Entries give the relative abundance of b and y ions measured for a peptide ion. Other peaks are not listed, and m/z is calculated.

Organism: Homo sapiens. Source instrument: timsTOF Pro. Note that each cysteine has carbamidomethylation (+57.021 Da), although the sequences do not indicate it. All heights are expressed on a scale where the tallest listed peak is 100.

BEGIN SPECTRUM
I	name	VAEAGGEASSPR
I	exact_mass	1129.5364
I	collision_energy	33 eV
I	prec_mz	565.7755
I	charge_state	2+
ProductMz | intensity | Ion
---: | ---: | ---:
272.172 | 34 | y_2
300.155 | 51 | b_3
371.193 | 33 | b_4
446.236 | 40 | y_4
517.273 | 35 | y_5
646.315 | 68 | y_6
685.315 | 30 | b_8
703.337 | 14 | y_7
760.358 | 44 | y_8
831.396 | 72 | y_9
960.438 | 100 | y_10
1031.475 | 32 | y_11
END SPECTRUM

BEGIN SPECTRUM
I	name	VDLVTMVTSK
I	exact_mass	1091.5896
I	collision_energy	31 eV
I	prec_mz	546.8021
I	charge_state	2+
ProductMz | intensity | Ion
---: | ---: | ---:
234.145 | 56 | y_2
328.187 | 50 | b_3
335.193 | 56 | y_3
434.261 | 19 | y_4
528.303 | 46 | b_5
565.301 | 48 | y_5
659.343 | 33 | b_6
666.349 | 100 | y_6
758.412 | 6 | b_7
765.417 | 52 | y_7
878.502 | 34 | y_8
993.529 | 78 | y_9
END SPECTRUM

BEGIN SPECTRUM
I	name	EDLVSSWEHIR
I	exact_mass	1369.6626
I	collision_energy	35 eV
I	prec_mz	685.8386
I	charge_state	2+
ProductMz | intensity | Ion
---: | ---: | ---:
245.077 | 100 | b_2
288.203 | 59 | y_2
358.161 | 96 | b_3
425.262 | 25 | y_3
457.229 | 67 | b_4
544.261 | 67 | b_5
554.305 | 49 | y_4
631.293 | 83 | b_6
740.384 | 77 | y_5
827.416 | 68 | y_6
914.448 | 92 | y_7
1013.516 | 48 | y_8
1126.600 | 50 | y_9
END SPECTRUM

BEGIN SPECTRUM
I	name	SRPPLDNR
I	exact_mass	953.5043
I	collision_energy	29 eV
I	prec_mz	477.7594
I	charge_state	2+
ProductMz | intensity | Ion
---: | ---: | ---:
289.162 | 43 | y_2
438.246 | 68 | b_4
517.273 | 100 | y_4
614.326 | 39 | y_5
666.357 | 63 | b_6
711.378 | 68 | y_6
780.400 | 20 | b_7
END SPECTRUM

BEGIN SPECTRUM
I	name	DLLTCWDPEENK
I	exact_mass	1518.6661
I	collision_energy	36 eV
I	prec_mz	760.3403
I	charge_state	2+
ProductMz | intensity | Ion
---: | ---: | ---:
229.118 | 44 | b_2
261.156 | 61 | y_2
342.202 | 88 | b_3
390.198 | 46 | y_3
443.250 | 28 | b_4
519.241 | 39 | y_4
603.281 | 87 | b_5
616.294 | 100 | y_5
731.321 | 69 | y_6
789.360 | 60 | b_6
904.387 | 28 | b_7
917.400 | 78 | y_7
1001.440 | 40 | b_8
1077.431 | 38 | y_8
1178.478 | 35 | y_9
1291.562 | 26 | y_10
END SPECTRUM

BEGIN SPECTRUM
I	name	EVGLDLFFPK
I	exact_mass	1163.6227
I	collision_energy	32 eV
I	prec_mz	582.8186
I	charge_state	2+
ProductMz | intensity | Ion
---: | ---: | ---:
391.234 | 59 | y_3
538.302 | 46 | y_4
651.386 | 100 | y_5
766.413 | 58 | y_6
879.497 | 66 | y_7
936.519 | 84 | y_8
1035.587 | 82 | y_9
END SPECTRUM

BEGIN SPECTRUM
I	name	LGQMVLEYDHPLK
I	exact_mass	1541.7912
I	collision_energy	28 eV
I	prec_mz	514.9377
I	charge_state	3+
ProductMz | intensity | Ion
---: | ---: | ---:
357.250 | 45 | y_3
494.309 | 29 | y_4
557.301 | 100 | y_9++
609.336 | 29 | y_5
772.399 | 16 | y_6
901.441 | 32 | y_7
1014.525 | 56 | y_8
END SPECTRUM

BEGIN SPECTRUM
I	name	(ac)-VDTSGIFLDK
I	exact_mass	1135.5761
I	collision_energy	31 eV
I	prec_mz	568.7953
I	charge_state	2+
ProductMz | intensity | Ion
---: | ---: | ---:
375.224 | 86 | y_3
445.193 | 50 | b_4
522.292 | 100 | y_4
615.298 | 76 | b_6
635.376 | 55 | y_5
692.398 | 89 | y_6
762.367 | 46 | b_7
END SPECTRUM

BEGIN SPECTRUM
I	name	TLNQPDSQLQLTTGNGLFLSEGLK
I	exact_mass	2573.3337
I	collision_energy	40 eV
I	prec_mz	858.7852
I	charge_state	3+
ProductMz | intensity | Ion
---: | ---: | ---:
317.218 | 21 | y_3
329.182 | 37 | b_3
446.261 | 28 | y_4
457.241 | 75 | b_4
533.293 | 60 | y_5
554.293 | 26 | b_5
567.811 | 39 | y_11++
646.377 | 64 | y_6
668.859 | 37 | y_13++
669.320 | 40 | b_6
725.401 | 51 | y_14++
756.352 | 62 | b_7
793.445 | 100 | y_7
884.411 | 36 | b_8
906.529 | 16 | y_8
953.518 | 34 | y_18++
963.551 | 16 | y_9
997.495 | 57 | b_9
1059.557 | 44 | y_20++
1077.594 | 21 | y_10
1125.553 | 28 | b_10
1134.615 | 46 | y_11
1180.608 | 15 | y_22++
1235.663 | 44 | y_12
1238.638 | 21 | b_11
1336.711 | 16 | y_13
1339.685 | 4 | b_12
1449.795 | 38 | y_14
1577.853 | 11 | y_15
END SPECTRUM

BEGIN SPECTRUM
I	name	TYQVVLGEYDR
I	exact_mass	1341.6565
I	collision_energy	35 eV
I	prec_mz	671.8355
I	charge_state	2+
ProductMz | intensity | Ion
---: | ---: | ---:
265.118 | 69 | b_2
393.177 | 100 | b_3
453.209 | 68 | y_3
492.245 | 69 | b_4
582.252 | 32 | y_4
591.314 | 65 | b_5
639.273 | 37 | y_5
752.357 | 73 | y_6
761.419 | 41 | b_7
851.426 | 36 | y_7
890.462 | 25 | b_8
950.494 | 79 | y_8
1078.553 | 55 | y_9
1241.616 | 14 | y_10
END SPECTRUM

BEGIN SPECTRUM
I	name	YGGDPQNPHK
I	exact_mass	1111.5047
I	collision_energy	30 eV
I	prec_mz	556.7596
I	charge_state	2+
ProductMz | intensity | Ion
---: | ---: | ---:
221.092 | 71 | b_2
284.172 | 76 | y_2
381.224 | 40 | y_3
393.140 | 56 | b_4
720.379 | 100 | y_6
732.295 | 45 | b_7
835.406 | 27 | y_7
892.427 | 15 | y_8
949.449 | 38 | y_9
END SPECTRUM

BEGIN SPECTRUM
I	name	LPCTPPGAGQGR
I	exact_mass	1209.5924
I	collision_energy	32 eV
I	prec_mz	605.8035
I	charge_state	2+
ProductMz | intensity | Ion
---: | ---: | ---:
371.175 | 99 | b_3
472.222 | 38 | b_4
488.258 | 100 | y_5
642.332 | 39 | y_7
723.349 | 63 | b_7
739.385 | 83 | y_8
840.432 | 88 | y_9
1000.463 | 44 | y_10
END SPECTRUM

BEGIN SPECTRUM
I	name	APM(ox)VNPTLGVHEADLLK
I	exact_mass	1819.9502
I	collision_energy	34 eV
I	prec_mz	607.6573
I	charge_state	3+
ProductMz | intensity | Ion
---: | ---: | ---:
373.281 | 47 | y_3
413.227 | 72 | y_7++
415.201 | 59 | b_4
488.308 | 59 | y_4
529.244 | 96 | b_5
559.345 | 76 | y_5
598.338 | 73 | y_11++
631.814 | 91 | b_12++
646.864 | 97 | y_12++
688.388 | 73 | y_6
703.886 | 67 | y_13++
724.846 | 79 | b_14++
727.344 | 83 | b_7
753.420 | 80 | y_14++
781.388 | 95 | b_15++
825.446 | 83 | y_7
840.428 | 78 | b_8
875.464 | 100 | y_16++
897.450 | 57 | b_9
924.515 | 43 | y_8
981.536 | 51 | y_9
996.518 | 17 | b_10
1094.620 | 36 | y_10
1133.577 | 23 | b_11
1195.668 | 25 | y_11
1292.721 | 35 | y_12
1406.764 | 32 | y_13
END SPECTRUM

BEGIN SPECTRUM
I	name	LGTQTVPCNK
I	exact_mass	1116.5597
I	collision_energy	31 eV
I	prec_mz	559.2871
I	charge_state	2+
ProductMz | intensity | Ion
---: | ---: | ---:
261.156 | 77 | y_2
400.219 | 20 | b_4
421.186 | 75 | y_3
501.267 | 23 | b_5
518.239 | 74 | y_4
617.308 | 31 | y_5
718.355 | 100 | y_6
846.414 | 45 | y_7
971.461 | 4 | b_9
1004.483 | 54 | y_9
END SPECTRUM